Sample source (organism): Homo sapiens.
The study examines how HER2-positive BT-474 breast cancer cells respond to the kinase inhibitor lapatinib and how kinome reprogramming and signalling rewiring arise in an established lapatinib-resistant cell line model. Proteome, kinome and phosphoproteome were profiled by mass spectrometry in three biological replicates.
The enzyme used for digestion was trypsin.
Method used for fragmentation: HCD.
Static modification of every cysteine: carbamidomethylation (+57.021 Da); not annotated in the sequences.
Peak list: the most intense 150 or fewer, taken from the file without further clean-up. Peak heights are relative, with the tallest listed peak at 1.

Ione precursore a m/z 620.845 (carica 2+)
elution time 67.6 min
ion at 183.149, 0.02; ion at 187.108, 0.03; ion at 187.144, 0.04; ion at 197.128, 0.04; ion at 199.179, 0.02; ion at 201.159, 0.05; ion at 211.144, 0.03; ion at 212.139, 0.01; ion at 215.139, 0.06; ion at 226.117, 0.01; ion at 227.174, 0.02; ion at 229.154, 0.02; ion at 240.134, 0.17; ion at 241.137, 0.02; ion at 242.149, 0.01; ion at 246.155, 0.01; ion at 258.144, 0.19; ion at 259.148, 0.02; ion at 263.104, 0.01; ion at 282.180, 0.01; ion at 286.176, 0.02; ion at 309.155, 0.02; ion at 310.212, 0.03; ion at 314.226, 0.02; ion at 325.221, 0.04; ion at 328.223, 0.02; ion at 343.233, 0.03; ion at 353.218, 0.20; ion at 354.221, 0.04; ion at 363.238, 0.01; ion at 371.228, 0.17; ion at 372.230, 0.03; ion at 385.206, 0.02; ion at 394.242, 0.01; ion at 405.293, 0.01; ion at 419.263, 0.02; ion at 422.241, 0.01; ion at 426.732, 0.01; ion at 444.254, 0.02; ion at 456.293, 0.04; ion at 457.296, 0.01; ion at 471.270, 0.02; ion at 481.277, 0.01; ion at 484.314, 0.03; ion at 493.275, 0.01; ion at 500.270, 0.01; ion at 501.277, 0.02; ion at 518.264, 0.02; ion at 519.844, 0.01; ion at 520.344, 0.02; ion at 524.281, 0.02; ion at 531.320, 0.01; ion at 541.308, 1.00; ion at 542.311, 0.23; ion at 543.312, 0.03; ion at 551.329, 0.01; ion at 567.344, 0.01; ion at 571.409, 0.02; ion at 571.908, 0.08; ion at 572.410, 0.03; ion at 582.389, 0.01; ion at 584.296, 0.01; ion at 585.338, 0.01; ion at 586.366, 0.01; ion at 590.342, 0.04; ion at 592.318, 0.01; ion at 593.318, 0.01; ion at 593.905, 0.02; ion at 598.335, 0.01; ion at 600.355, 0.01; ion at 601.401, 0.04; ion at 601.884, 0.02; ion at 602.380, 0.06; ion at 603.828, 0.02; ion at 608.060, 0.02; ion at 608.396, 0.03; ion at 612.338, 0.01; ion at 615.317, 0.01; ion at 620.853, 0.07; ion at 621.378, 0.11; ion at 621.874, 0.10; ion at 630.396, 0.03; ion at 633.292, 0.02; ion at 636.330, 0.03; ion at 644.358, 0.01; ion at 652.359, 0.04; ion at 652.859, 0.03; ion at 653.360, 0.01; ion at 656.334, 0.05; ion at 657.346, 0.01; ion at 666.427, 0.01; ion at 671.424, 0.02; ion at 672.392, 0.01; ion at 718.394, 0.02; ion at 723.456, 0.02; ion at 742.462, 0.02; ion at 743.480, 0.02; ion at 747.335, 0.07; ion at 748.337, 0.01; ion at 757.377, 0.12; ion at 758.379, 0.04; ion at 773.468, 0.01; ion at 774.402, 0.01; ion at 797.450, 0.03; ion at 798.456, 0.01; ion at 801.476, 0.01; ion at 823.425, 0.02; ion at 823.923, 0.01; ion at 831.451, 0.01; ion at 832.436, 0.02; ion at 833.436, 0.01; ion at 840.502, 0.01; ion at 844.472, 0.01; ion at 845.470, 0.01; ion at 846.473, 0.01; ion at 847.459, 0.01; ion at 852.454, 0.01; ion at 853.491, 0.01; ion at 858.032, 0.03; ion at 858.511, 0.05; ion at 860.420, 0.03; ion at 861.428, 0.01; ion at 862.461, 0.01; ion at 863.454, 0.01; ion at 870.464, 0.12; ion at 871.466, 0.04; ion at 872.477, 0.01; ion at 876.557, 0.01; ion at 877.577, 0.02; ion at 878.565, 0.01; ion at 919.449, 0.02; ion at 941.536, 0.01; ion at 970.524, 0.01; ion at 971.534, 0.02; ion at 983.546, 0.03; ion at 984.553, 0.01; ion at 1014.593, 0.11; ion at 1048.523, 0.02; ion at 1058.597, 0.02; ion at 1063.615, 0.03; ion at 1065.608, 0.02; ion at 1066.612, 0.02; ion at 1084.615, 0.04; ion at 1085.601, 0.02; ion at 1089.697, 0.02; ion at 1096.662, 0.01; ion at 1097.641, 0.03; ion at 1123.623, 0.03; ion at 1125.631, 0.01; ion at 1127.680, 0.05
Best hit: (+43.01)-LTLLTDPPTAR
Match probability: 99%
Modified residues: carbamylation on the N-terminus
Chemical formula: C54H93N15O18
Organism: Homo sapiens
Residues whose order the peaks leave open: P8-T9, A10-R11
Fragment annotation:
246.155 y2
444.254 y4
541.308 y5
656.334 y6
757.377 y7
870.464 y8
983.546 y9
1084.615 y10
258.144 b2
371.228 b3
484.314 b4
797.450 b7
524.281 y5-NH3
852.454 y8-H2O
426.732 y8-H2O^2
240.134 b2-H2O
353.218 b3-H2O
567.344 b5-H2O
343.233 a3
612.338 p-NH3^2
187.144 int TL-CO
197.128 int TL-H2O
199.179 int LL-CO
215.139 int TL
227.174 int LL
310.212 int TLL-H2O
328.223 int TLL
241.137 b2-H2O 13C
259.148 b2 13C
354.221 b3-H2O 13C
372.230 b3 13C
542.311 y5 13C
543.312 y5 13C2
758.379 y7 13C
798.456 b7 13C
871.466 y8 13C
984.553 y9 13C